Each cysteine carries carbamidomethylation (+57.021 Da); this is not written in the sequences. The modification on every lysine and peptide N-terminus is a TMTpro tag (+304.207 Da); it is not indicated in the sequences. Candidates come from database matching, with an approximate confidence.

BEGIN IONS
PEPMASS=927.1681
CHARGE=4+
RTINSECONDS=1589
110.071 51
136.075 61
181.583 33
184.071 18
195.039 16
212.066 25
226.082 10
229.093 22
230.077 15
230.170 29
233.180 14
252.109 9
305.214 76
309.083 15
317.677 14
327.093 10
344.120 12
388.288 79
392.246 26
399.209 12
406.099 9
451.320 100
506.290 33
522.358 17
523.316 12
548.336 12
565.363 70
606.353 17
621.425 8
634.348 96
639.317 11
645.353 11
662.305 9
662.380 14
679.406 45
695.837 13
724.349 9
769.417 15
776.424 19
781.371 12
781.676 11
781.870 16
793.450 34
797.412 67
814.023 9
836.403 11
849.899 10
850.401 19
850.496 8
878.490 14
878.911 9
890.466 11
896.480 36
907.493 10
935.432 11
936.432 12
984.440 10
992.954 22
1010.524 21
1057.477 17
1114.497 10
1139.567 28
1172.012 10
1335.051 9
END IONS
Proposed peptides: {"SNQYVNEHNGNHGNNENDNNDNNNNNK": "secure"}
Mass error: +0.1 ppm
Share of listed intensity explained: 66%
Bond coverage: 17 of 26
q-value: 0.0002
Species: Plasmodium falciparum
Order taken from the database: H8-N9, G13-N14, N15-N22
Fragment matches: 451.320 = y1; 565.363 = y2; 679.406 = y3; 793.450 = y4; 907.493 = y5; 392.246 = b1; 506.290 = b2; 634.348 = b3; 797.412 = b4; 896.480 = b5; 1010.524 = b6; 1139.567 = b7; 695.837 = b9²⁺; 724.349 = b10²⁺; 781.371 = b11²⁺; 849.899 = b12²⁺; 935.432 = b14²⁺; 548.336 = y2-NH3; 662.380 = y3-NH3; 776.424 = y4-NH3; 890.466 = y5-NH3; 606.353 = a3; 769.417 = a4; 229.093 = NN internal; 230.077 = ND internal; 252.109 = HN internal; 344.120 = NDN internal; 110.071 = H immonium; 136.075 = Y immonium; 305.214 = tag ion; 781.870 = b11²⁺ iso1; 850.401 = b12²⁺ iso1

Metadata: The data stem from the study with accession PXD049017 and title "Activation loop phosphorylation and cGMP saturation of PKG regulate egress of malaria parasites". Sample: Plasmodium falciparum 3D7. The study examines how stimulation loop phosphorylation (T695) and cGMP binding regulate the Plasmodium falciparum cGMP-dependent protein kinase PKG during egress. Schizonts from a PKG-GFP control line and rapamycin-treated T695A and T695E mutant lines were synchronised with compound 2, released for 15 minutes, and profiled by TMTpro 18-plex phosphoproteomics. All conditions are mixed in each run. Sample details: strain: 3D7; material: schizonts; treatment: compound 2 for 2 h then washout for 15 min; extract: phosphopeptides (SMOAC TiO2 and Fe-NTA), high pH reversed-phase fraction; tmt mix: PKG-GFP control, pkg T695A and pkg T695E lines (rapamycin treated), 3 biological x 2 technical replicates; fraction: 4. The peptides result from digestion with trypsin. The measurements used Orbitrap Eclipse as the mass spectrometer and HCD for fragmentation.